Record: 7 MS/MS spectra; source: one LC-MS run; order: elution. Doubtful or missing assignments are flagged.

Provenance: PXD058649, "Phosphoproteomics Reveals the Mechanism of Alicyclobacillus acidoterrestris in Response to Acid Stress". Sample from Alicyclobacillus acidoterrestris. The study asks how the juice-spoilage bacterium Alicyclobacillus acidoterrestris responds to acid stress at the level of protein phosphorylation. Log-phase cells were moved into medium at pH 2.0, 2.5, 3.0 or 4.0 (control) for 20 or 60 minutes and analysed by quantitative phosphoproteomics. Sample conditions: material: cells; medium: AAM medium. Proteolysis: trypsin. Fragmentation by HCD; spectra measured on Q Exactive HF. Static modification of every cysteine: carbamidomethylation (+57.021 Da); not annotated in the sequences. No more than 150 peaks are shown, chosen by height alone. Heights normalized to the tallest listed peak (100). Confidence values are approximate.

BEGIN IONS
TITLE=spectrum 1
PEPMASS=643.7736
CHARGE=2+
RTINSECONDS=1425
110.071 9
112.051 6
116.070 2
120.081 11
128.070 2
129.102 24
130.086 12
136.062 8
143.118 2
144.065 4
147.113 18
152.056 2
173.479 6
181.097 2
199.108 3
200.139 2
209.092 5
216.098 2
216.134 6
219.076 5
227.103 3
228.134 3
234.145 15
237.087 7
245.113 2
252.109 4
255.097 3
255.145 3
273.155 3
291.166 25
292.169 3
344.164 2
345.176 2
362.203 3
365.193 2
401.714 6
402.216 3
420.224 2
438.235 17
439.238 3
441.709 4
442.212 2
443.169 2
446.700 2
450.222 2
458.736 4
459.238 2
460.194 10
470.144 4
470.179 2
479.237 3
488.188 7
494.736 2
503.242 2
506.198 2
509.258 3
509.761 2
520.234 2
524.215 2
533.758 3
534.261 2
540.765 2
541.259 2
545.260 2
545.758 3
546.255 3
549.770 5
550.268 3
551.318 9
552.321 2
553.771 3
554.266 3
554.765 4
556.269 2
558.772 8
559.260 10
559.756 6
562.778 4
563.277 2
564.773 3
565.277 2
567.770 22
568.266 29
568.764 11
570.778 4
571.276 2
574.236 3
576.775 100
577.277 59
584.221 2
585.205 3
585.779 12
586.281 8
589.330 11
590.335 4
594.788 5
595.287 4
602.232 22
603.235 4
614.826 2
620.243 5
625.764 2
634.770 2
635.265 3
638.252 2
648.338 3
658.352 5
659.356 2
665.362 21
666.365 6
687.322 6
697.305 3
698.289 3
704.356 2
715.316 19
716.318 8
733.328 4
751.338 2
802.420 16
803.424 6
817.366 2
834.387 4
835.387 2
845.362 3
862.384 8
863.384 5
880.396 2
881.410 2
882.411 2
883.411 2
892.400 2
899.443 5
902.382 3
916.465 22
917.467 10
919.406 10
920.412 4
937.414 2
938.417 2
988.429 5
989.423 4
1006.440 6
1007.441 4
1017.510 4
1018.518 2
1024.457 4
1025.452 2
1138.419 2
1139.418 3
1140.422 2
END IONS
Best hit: MGT(+79.97)NHNLFGSK selected as M+1 (very strong)
Assignments: 147.113 y1 +K, 234.145 y2 +S, 291.166 y3 +G, 438.235 y4 +F, 551.318 y5 +L, 665.362 y6 +N, 802.420 y7 +H, 401.714 y7 2+, 916.465 y8 +N, 458.736 y8 2+, 129.102 y1-H2O, 130.086 y1-NH3, 216.134 y2-H2O, 273.155 y3-H2O, 420.224 y4-H2O, 648.338 y6-NH3, 899.443 y8-NH3, 450.222 y8-NH3 2+, 365.193 int(HNL), 479.237 int(NHNL), 110.071 immonium H, 120.081 immonium F, 292.169 y3 M+1, 402.216 y7 2+ M+1, 439.238 y4 M+1, 459.238 y8 2+ M+1, 552.321 y5 M+1, 666.365 y6 M+1, 803.424 y7 M+1, 917.467 y8 M+1

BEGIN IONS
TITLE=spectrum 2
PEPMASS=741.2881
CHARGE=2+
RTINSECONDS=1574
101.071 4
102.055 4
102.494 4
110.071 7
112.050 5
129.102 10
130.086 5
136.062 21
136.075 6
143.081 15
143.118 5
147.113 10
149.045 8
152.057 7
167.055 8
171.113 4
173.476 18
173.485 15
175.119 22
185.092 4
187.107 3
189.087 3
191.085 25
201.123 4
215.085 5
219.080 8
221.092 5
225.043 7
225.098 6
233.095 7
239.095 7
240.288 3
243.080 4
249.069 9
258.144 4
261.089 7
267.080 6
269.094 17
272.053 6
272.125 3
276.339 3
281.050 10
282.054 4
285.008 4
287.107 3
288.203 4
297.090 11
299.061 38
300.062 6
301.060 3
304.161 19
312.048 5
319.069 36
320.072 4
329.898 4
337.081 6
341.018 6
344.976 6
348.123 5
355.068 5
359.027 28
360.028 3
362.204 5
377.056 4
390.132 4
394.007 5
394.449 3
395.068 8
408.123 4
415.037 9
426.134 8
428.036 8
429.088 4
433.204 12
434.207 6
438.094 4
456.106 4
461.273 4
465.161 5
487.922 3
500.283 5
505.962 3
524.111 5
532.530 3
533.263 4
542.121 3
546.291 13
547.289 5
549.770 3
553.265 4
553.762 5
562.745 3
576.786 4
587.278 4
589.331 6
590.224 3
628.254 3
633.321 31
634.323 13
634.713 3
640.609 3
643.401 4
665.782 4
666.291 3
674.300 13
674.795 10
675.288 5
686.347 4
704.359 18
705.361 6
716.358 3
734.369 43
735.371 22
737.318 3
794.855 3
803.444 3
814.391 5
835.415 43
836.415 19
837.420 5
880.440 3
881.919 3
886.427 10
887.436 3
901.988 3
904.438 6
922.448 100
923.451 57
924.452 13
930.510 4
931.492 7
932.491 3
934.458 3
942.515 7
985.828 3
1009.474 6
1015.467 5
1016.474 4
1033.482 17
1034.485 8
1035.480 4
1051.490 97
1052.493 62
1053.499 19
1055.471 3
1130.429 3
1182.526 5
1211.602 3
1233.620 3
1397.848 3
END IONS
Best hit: MS(+79.97)MESTTSIEER selected as M+1 (very strong)
Assignments: 175.119 y1 +R, 304.161 y2 +E, 433.204 y3 +E, 546.291 y4 +I, 633.321 y5 +S, 734.369 y6 +T, 835.415 y7 +T, 922.448 y8 +S, 1051.490 y9 +E, 1182.526 y10 +M, 716.358 y6-H2O, 904.438 y8-H2O, 1033.482 y9-H2O, 348.123 int(MES), 102.055 immonium E, 434.207 y3 M+1, 547.289 y4 M+1, 634.323 y5 M+1, 735.371 y6 M+1, 836.415 y7 M+1, 837.420 y7 M+2, 923.451 y8 M+1, 924.452 y8 M+2, 1034.485 y9-H2O M+1, 1035.480 y9-H2O M+2, 1052.493 y9 M+1, 1053.499 y9 M+2

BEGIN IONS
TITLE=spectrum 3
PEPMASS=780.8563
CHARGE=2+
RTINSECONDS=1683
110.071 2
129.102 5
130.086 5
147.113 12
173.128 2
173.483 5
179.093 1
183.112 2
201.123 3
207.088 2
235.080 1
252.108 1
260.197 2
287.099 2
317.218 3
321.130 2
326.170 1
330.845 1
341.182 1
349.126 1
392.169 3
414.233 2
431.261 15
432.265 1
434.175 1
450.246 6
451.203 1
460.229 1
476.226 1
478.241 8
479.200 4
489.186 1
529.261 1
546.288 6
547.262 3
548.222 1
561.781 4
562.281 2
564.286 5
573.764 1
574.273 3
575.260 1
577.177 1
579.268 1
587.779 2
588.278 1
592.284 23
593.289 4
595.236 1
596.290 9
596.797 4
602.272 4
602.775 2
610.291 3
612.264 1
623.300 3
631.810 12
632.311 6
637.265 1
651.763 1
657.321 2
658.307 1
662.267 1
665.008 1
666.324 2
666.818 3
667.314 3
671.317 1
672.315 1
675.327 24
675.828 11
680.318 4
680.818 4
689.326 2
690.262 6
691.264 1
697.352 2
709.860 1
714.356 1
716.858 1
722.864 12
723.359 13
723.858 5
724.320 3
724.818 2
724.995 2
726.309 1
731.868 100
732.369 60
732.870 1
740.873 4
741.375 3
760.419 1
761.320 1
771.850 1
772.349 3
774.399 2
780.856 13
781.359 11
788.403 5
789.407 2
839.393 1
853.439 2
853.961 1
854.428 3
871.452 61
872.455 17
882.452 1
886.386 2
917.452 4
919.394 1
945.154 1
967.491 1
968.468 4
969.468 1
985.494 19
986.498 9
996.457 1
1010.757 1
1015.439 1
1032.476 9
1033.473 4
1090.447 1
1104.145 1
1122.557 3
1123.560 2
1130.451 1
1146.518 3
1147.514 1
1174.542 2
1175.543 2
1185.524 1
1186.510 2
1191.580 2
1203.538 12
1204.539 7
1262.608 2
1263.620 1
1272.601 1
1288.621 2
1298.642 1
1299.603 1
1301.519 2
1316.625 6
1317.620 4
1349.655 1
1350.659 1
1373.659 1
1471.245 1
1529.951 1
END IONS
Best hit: ISAS(+79.97)HNPVEDNGIK (very strong)
Assignments: 147.113 y1 +K, 260.197 y2 +I, 317.218 y3 +G, 431.261 y4 +N, 546.288 y5 +D, 675.327 y6 +E, 774.399 y7 +V, 871.452 y8 +P, 985.494 y9 +N, 1122.557 y10 +H, 561.781 y10 2+, 724.320 y13 2+ +SAS(+79.97), 201.123 b2 +IS, 690.262 b6, 886.386 b8 +PV, 1130.451 b10 +ED, 1301.519 b12 +NG, 129.102 y1-H2O, 130.086 y1-NH3, 414.233 y4-NH3, 529.261 y5-NH3, 657.321 y6-H2O, 658.307 y6-NH3, 853.439 y8-H2O, 854.428 y8-NH3, 967.491 y9-H2O, 968.468 y9-NH3, 1191.580 y11-H3PO4, 596.290 y11-H3PO4 2+, 1262.608 y12-H3PO4, 631.810 y12-H3PO4 2+, 1349.655 y13-H3PO4, 183.112 b2-H2O, 341.182 b4-H3PO4, 478.241 b5-H3PO4, 592.284 b6-H3PO4, 788.403 b8-H3PO4, 917.452 b9-H3PO4, 1032.476 b10-H3PO4, 1146.518 b11-H3PO4, 573.764 b11-H3PO4 2+, 1203.538 b12-H3PO4, 602.272 b12-H3PO4 2+, 1316.625 b13-H3PO4, 173.128 a2, 662.267 a6, 731.868 parent-H3PO4 2+, 771.850 parent-H2O 2+, 772.349 parent-NH3 2+, 780.856 parent 2+, 252.108 int(HN), 287.099 int(DNG), 326.170 int(PVE), 612.264 int(PVEDNG), 110.071 immonium H, 432.265 y4 M+1, 562.281 y10 2+ M+1, 593.289 b6-H3PO4 M+1, 596.797 y11-H3PO4 2+ M+1, 602.775 b12-H3PO4 2+ M+1, 632.311 y12-H3PO4 2+ M+1, 691.264 b6 M+1, 724.818 y13 2+ M+1, 732.369 parent-H3PO4 2+ M+1, 732.870 parent-H3PO4 2+ M+2, 781.359 parent 2+ M+1, 789.407 b8-H3PO4 M+1, 872.455 y8 M+1, 969.468 y9-NH3 M+1, 986.498 y9 M+1, 1033.473 b10-H3PO4 M+1, 1123.560 y10 M+1, 1147.514 b11-H3PO4 M+1, 1204.539 b12-H3PO4 M+1, 1263.620 y12-H3PO4 M+1, 1317.620 b13-H3PO4 M+1, 1350.659 y13-H3PO4 M+1

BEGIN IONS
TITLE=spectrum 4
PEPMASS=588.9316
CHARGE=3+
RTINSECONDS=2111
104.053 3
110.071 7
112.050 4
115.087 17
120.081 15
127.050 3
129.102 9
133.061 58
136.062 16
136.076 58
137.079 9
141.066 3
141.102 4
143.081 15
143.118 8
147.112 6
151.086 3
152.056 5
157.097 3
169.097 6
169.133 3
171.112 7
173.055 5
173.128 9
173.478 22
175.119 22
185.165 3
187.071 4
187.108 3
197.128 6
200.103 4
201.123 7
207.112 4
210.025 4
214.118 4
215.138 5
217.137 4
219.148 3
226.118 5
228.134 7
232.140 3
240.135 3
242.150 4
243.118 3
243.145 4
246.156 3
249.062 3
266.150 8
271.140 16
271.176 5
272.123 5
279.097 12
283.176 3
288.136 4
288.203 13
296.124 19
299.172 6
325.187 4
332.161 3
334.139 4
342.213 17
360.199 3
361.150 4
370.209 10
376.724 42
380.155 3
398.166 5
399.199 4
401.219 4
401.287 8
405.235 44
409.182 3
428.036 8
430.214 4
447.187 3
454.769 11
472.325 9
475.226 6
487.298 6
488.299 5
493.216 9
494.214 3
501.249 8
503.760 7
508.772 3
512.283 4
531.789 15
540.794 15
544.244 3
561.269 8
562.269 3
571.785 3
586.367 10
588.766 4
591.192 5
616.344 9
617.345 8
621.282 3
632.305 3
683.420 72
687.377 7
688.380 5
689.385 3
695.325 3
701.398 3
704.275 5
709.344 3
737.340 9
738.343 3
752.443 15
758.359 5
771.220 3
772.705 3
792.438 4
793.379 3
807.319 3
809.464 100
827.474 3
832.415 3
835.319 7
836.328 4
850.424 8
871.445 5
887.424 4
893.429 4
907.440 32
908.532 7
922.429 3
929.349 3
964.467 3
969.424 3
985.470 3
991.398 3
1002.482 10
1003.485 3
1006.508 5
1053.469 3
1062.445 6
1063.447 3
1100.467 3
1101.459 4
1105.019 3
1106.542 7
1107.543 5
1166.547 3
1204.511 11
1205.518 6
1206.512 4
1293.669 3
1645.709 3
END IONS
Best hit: AAAGVMIT(+79.97)ASHNPPAYN (moderate); AAAGVMITAS(+79.97)HNPPAYN (very weak)
The peaks do not settle the modification site.
Assignments (first sequence): 133.061 y1 +N, 296.124 y2 +Y, 561.269 y5 +PPA, 143.081 b2 +AA, 214.118 b3 +A, 271.140 b4 +G, 370.209 b5 +V, 501.249 b6 +M, 1204.511 b12, 279.097 y2-NH3, 447.187 y4-NH3, 544.244 y5-NH3, 1053.469 y10-H3PO4, 1106.542 b12-H3PO4, 115.087 a2, 243.145 a4, 342.213 a5, 200.103 int(AAG), 228.134 int(AGV), 266.150 int(PPA), 288.136 int(GVM), 299.172 int(AAGV), 332.161 int(PAY), 401.219 int(GVMI), 104.053 immonium M, 110.071 immonium H, 136.076 immonium Y, 137.079 immonium Y M+1, 562.269 y5 M+1, 1107.543 b12-H3PO4 M+1, 1205.518 b12 M+1, 1206.512 b12 M+2

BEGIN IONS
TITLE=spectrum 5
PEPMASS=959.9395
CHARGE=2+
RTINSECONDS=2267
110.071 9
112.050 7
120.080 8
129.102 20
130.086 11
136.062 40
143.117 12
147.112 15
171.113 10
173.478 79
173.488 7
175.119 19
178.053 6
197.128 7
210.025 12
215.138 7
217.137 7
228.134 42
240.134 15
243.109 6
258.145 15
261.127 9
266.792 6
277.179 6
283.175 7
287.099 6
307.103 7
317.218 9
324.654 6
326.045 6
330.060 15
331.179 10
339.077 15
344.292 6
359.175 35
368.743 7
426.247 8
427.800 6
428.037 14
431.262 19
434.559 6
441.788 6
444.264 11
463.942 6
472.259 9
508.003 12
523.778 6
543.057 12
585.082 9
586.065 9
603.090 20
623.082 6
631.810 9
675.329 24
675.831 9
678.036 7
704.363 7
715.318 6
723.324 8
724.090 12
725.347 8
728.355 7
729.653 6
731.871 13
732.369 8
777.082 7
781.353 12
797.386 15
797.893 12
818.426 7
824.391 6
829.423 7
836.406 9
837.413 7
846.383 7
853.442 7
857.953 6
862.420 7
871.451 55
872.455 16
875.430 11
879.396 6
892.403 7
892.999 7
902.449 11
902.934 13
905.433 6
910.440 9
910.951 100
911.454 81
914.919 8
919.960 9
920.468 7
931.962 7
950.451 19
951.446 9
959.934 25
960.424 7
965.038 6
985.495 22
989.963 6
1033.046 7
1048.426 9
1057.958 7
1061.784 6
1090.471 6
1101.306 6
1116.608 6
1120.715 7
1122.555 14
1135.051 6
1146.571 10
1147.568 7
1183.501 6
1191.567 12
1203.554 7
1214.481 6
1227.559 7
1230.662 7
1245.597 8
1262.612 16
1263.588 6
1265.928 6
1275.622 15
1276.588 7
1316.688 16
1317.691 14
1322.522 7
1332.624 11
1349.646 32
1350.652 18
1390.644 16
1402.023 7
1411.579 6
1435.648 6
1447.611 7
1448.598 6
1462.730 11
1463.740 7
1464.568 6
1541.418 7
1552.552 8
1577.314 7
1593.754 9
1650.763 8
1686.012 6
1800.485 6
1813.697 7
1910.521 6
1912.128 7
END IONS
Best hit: AGVMISAS(+79.97)HNPVEDNGIK (very strong)
Assignments: 147.112 y1 +K, 317.218 y3 +GI, 431.262 y4 +N, 675.329 y6 +ED, 871.451 y8 +PV, 985.495 y9 +N, 1122.555 y10 +H, 1447.611 y13 +SAS(+79.97), 846.383 y15 2+ +MI, 228.134 b3 +AGV, 359.175 b4 +M, 472.259 b5 +I, 1048.426 b10, 129.102 y1-H2O, 130.086 y1-NH3, 853.442 y8-H2O, 1191.567 y11-H3PO4, 1262.612 y12-H3PO4, 631.810 y12-H3PO4 2+, 1349.646 y13-H3PO4, 1462.730 y14-H3PO4, 731.871 y14-H3PO4 2+, 1593.754 y15-H3PO4, 797.386 y15-H3PO4 2+, 875.430 y17-H3PO4 2+, 836.406 b9-H3PO4, 950.451 b10-H3PO4, 1146.571 b12-H3PO4, 1275.622 b13-H3PO4, 1390.644 b14-H3PO4, 781.353 b16-H3PO4 2+, 331.179 a4, 444.264 a5, 910.951 parent-H3PO4 2+, 959.934 parent 2+, 143.117 int(GI-CO), 171.113 int(GI), 197.128 int(PV), 287.099 int(DNG), 110.071 immonium H, 732.369 y14-H3PO4 2+ M+1, 797.893 y15-H3PO4 2+ M+1, 837.413 b9-H3PO4 M+1, 872.455 y8 M+1, 911.454 parent-H3PO4 2+ M+1, 951.446 b10-H3PO4 M+1, 1147.568 b12-H3PO4 M+1, 1350.652 y13-H3PO4 M+1, 1463.740 y14-H3PO4 M+1

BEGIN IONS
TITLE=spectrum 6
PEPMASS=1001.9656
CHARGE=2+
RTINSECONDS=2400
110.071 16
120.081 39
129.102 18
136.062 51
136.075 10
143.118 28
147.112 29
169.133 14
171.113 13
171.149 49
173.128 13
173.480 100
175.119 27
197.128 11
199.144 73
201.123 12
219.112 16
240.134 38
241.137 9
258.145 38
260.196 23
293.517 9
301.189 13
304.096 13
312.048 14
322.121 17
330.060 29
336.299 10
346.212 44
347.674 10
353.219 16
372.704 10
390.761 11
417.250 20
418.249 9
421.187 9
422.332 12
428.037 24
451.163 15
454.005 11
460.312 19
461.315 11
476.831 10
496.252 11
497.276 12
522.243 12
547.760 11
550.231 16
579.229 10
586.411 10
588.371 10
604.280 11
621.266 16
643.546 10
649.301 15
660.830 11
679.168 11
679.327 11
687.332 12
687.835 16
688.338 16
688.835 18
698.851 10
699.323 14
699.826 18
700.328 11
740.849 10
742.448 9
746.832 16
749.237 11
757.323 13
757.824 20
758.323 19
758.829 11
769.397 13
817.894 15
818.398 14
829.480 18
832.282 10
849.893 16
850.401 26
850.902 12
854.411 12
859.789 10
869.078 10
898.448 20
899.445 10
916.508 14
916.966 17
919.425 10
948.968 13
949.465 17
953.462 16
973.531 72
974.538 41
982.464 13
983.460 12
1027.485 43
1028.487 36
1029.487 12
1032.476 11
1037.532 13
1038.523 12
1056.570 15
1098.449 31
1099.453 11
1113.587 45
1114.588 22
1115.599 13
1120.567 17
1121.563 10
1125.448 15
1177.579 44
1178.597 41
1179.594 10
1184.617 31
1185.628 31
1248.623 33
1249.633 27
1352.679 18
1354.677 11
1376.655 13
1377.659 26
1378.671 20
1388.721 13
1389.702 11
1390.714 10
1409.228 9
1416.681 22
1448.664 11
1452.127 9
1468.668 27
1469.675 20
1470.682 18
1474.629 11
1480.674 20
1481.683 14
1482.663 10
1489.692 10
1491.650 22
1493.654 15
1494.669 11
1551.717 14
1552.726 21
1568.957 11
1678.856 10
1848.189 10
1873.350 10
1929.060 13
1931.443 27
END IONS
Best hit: VVFACEAGMGSSAM(+15.99)GASILK selected as M+1 (weak)
Assignments: 147.112 y1 +K, 260.196 y2 +L, 460.312 y4 +SI, 588.371 y6 +GA, 1037.532 y11, 199.144 b2 +VV, 346.212 b3 +F, 417.250 b4 +A, 129.102 y1-H2O, 742.448 y8-CH4SO, 829.480 y9-CH4SO, 916.508 y10-CH4SO, 973.531 y11-CH4SO, 171.149 a2, 120.081 immonium F, 461.315 y4 M+1, 974.538 y11-CH4SO M+1

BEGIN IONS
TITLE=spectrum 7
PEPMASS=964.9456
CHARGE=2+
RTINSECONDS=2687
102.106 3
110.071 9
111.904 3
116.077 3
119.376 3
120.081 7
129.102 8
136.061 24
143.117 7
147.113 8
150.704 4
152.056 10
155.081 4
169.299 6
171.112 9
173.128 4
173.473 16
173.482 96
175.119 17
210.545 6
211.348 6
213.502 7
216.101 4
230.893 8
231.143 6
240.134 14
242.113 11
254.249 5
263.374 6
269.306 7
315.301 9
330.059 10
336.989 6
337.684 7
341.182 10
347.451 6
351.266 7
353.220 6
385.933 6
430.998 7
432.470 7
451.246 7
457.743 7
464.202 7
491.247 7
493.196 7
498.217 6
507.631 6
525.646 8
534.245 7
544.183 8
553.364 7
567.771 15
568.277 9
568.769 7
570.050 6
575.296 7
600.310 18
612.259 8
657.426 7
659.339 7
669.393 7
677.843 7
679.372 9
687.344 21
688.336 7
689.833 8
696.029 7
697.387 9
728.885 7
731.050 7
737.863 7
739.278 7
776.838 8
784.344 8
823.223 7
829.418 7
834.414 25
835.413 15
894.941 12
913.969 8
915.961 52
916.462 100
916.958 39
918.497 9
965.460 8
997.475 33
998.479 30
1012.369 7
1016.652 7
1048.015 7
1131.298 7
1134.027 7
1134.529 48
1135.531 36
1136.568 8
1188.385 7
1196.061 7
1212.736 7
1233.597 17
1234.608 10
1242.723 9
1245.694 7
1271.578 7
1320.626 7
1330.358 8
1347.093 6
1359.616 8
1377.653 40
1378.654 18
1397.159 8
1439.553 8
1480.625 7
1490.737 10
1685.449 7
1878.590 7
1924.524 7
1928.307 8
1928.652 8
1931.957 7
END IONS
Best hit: ATS(+79.97)VLGSVHYFSPEQAR (moderate); AT(+79.97)SVLGSVHYFSPEQAR (very weak)
The peaks do not settle the modification site.
Assignments (first sequence): 175.119 y1 +R, 600.310 y5, 687.344 y6 +S, 834.414 y7 +F, 997.475 y8 +Y, 1134.529 y9 +H, 567.771 y9 2+, 1233.597 y10 +V, 1320.626 y11 +S, 1377.653 y12 +G, 1490.737 y13 +L, 155.081 b2-H2O, 242.113 b3-H3PO4, 341.182 b4-H3PO4, 697.387 b8-H3PO4, 915.961 parent-H3PO4 2+, 110.071 immonium H, 120.081 immonium F, 568.277 y9 2+ M+1, 835.413 y7 M+1, 916.462 parent-H3PO4 2+ M+1, 916.958 parent-H3PO4 2+ M+2, 998.479 y8 M+1, 1135.531 y9 M+1, 1234.608 y10 M+1, 1378.654 y12 M+1